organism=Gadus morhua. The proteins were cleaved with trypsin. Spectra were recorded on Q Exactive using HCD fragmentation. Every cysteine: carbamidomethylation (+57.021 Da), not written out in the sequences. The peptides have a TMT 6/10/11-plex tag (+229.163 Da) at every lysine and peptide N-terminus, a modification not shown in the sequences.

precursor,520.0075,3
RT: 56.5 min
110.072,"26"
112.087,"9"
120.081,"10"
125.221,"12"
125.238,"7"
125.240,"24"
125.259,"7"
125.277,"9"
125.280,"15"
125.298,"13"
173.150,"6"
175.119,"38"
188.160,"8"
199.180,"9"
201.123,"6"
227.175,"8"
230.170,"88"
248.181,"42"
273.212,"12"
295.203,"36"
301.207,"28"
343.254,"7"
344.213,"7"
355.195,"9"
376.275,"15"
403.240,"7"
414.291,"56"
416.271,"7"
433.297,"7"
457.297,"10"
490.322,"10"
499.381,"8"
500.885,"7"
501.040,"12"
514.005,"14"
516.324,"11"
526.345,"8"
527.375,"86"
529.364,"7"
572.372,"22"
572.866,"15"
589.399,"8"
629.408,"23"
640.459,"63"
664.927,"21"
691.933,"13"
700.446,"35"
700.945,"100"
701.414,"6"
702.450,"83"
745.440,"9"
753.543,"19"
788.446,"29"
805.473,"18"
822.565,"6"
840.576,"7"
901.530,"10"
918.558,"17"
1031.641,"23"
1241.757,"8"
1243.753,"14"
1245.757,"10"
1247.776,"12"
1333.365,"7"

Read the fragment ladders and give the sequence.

Precursor: m/z 520.0075; charge: 3+; neutral mass: 1557.001 Da.

Reading the y ions from the C-terminus, with water plus a proton (19.018) as the start:
y1 175.119: +156.101 = R
y3 589.399: +414.280 = tentatively G + K(+229.16), order unknown
y5 805.473: +216.074 = tentatively D + T, or E + S, order unknown
y6 918.558: +113.085 = L/I
y7 1031.641: +113.083 = L/I
Going from the last y ion to the whole peptide (MH+): 526.37 = an unread stretch

Start at 1.007 (a proton) and follow the b series from the N-terminus:
b1 301.207: +300.200 = A with the terminal +229.16
b2 414.291: +113.084 = L/I
b3 527.375: +113.084 = L/I
b4 640.459: +113.084 = L/I
b5 753.543: +113.084 = L/I
b6 840.576: +87.033 = S

Joining the ladders at b 840.576 and y 589.399: 129.04 = E

Combined: ALLLLSE[414.280 Da]R. These steps give only the mass of each gap. Any L could be I.

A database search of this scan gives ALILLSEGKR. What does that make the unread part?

414.280: GK[TMT6plex], 414.279 by calculation
Its calculated mass is 1557.002 Da, and the precursor gives 1557.001.

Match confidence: secure, 99%
What each peak is: {"112.087": "imm R-NH3", "175.119": "y1", "199.180": "internal LI-CO", "201.123": "internal LS", "227.175": "internal LI", "230.170": "cleaved tag", "273.212": "a1", "295.203": "y3++", "301.207": "b1", "403.240": "y5++", "414.291": "b2", "499.381": "a3", "514.005": "precursor-H2O+++", "516.324": "y7++", "527.375": "b3", "572.372": "y3-NH3", "572.866": "y8++", "589.399": "y3", "629.408": "y9++", "640.459": "b4", "701.414": "y4-NH3", "753.543": "b5", "788.446": "y5-NH3", "805.473": "y5", "822.565": "b6-H2O", "840.576": "b6", "901.530": "y6-NH3", "918.558": "y6", "1031.641": "y7"}